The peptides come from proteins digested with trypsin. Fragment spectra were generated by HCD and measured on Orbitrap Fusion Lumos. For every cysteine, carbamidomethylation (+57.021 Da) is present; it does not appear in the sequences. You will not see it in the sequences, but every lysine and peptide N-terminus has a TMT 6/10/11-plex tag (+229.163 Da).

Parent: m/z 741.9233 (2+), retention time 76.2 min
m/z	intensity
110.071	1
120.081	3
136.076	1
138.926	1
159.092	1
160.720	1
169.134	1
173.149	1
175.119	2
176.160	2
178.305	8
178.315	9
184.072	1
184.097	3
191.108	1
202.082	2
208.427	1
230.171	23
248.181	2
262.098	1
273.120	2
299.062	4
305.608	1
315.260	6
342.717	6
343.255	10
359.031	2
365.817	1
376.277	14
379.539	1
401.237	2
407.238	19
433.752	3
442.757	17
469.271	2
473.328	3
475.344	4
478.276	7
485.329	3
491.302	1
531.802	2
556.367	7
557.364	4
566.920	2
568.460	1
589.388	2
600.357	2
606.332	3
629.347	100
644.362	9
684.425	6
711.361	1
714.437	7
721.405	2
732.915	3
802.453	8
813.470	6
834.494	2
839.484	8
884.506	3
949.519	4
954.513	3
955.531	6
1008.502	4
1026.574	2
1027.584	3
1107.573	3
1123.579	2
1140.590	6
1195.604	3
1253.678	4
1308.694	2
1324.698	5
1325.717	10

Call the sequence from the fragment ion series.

Precursor at m/z 741.9233 and 2+, hence neutral mass 1481.832 Da.

y ladder (C-terminus first), start = water + proton (19.018):
y1 376.277: +357.259 = K(+229.16)
y2 475.344: +99.067 = V
y3 589.388: +114.044 = N
y5 839.484: +250.096 = a gap, perhaps S + Y
y6 954.513: +115.029 = D
y7 1140.590: +186.077 = W
How far from the last y ion to MH+? 342.25 = L/I with the terminal +229.16

b series, N-terminal residue first, counted from a proton (1.007):
b1 343.255: +342.248 = L/I with the terminal +229.16
b3 644.362: +301.107 = a gap, perhaps D + W
b 1008.502: +364.140 = an unread stretch
b 1107.573: +99.071 = V
From: last b ion; to: whole peptide (MH+ - H2O); difference: 357.26 = K(+229.16)

From these steps alone: LWD<250.096>NVK. Any L could be I.

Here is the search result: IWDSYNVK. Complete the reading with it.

250.096 Da is SY, whose residues add up to 250.095.
The peptide's calculated mass is 1481.828 Da.

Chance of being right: 99%
Labelled peaks: 230.171: tag ion, 376.277: y1, 343.255: b1, 644.362: b3, 839.484: y5, 1140.590: y7, 315.260: a1, 1008.502: b6, 475.344: y2, 732.915: precursor-H2O++, 954.513: y6, 1107.573: b7, 589.388: y3, 159.092: Imm-W, 136.076: Imm-Y